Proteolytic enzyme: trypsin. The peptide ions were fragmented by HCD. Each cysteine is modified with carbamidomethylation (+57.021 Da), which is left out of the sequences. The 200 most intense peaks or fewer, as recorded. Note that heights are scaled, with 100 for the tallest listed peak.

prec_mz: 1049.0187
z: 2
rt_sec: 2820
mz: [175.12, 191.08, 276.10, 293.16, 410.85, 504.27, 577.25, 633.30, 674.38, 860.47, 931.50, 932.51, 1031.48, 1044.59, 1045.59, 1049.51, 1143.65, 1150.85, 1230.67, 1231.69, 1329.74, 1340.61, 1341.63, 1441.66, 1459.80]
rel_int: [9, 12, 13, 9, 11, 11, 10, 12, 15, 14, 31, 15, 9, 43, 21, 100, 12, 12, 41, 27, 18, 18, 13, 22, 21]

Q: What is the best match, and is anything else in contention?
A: SMGFSEEVSVIAWGLSLER
Assignment confidence: 0.99

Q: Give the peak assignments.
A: 175.12 (y(1)), 504.27 (y(4)), 674.38 (y(6)), 860.47 (y(7)), 931.50 (y(8)), 1044.59 (y(9)), 1143.65 (y(10)), 1230.67 (y(11)), 1329.74 (y(12)), 276.10 (b(3)), 191.08 (a(2)), 932.51 (y(8) iso1), 1045.59 (y(9) iso1)

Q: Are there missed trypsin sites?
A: None.

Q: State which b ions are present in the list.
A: b3.

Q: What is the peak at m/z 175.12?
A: Peak m/z 175.12 -> y(1): the last residue (R), charge 1+.